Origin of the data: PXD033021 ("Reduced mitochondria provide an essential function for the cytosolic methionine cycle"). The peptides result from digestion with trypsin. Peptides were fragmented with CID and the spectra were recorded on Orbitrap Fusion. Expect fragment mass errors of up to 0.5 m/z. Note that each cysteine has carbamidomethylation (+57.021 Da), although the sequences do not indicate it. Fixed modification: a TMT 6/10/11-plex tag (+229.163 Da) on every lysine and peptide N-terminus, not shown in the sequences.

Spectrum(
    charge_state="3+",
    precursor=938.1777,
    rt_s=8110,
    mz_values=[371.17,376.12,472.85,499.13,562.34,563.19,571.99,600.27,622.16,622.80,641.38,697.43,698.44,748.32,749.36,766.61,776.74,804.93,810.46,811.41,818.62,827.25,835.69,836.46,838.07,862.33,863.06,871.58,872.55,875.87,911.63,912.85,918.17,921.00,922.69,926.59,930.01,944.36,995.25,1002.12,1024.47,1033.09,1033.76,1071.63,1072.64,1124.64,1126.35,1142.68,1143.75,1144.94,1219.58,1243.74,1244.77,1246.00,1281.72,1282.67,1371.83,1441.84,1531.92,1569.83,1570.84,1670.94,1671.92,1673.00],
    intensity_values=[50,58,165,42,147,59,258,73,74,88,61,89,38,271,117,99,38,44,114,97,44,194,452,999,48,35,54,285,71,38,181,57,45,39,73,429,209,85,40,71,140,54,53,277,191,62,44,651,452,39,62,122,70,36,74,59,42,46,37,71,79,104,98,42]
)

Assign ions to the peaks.
562.34 is y2+ +WK | 748.32 is y4+ +GE | 472.85 is y6++ +PV | 1142.68 is y8+ +PT | 571.99 is y8++ | 1243.74 is y9+ +T | 622.80 is y9++ | 1371.83 is y10+ +Q | 1531.92 is y11+ +C | 766.61 is y11++ | 871.58 is y13++ +PL | 1002.12 is y15++ +TC | 697.43 is b5+ | 810.46 is b6+ +L | 911.63 is b7+ +T | 1071.63 is b8+ +C | 1281.72 is b10+ +PL | 641.38 is b10++ | 1441.84 is b11+ +C | 1569.83 is b12+ +Q | 1670.94 is b13+ +T | 835.69 is b13++ | 1033.09 is b17++ | 1126.35 is b19++ +GE | 1124.64 is y8-H2O+ | 827.25 is b13-H2O++ | 563.19 is y2+ 13C | 698.44 is b5+ 13C | 749.36 is y4+ 13C | 1072.64 is b8+ 13C | 1143.75 is y8+ 13C | 1244.77 is y9+ 13C | 1282.67 is b10+ 13C | 1570.84 is b12+ 13C | 1671.92 is b13+ 13C

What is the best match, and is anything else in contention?
#1 VTGPILTCPLCQTPTPVGEWK (0.99)